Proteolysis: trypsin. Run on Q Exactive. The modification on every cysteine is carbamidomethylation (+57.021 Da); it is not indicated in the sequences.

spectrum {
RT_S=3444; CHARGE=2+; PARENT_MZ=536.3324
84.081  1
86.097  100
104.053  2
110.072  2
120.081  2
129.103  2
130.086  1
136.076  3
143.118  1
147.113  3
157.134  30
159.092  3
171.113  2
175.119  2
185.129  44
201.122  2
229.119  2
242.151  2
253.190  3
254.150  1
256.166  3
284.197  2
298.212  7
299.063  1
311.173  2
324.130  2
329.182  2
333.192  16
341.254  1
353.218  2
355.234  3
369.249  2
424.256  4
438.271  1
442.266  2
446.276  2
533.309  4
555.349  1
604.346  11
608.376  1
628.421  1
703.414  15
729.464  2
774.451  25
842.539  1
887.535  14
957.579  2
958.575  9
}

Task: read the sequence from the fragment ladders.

A precursor at m/z 536.3324 with charge 2+ means a neutral mass of 1070.650 Da.

Reading from the C-terminal end, the y series starts at water plus a proton (19.018):
y1 147.113: +128.095 = K
y2 333.192: +186.079 = W
y3 446.276: +113.084 = L/I
y4 533.309: +87.033 = S
y5 604.346: +71.037 = A
y6 703.414: +99.068 = V
y7 774.451: +71.037 = A
y8 887.535: +113.084 = L/I
y9 958.575: +71.040 = A
From the last y ion up to MH+: 113.08 = L/I

b ions read from the N-terminal end; the starting point is a proton (1.007):
b2 185.129: +184.122 = a gap that could be A + L/I
b3 298.212: +113.083 = L/I
b4 369.249: +71.037 = A

IAIAVASIWK, calculated mass 1070.649 Da, is the peptide that was matched. The mass differences alone cannot distinguish L from I.

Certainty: 0.99
Peak assignments: 84.081 immonium K-NH3, 86.097 immonium L/I, 129.103 y1-H2O, 130.086 y1-NH3, 143.118 internal AV-CO, 147.113 y1, 157.134 a2, 159.092 immonium W, 171.113 internal AV, 185.129 b2, 201.122 internal SI, 242.151 internal AVA, 256.166 internal AIA, 284.197 internal IAV, 298.212 b3, 329.182 internal AVAS, 333.192 y2, 341.254 a4, 355.234 internal AIAV, 369.249 b4, 446.276 y3, 533.309 y4, 604.346 y5, 608.376 b7-H2O, 703.414 y6, 774.451 y7, 887.535 y8, 958.575 y9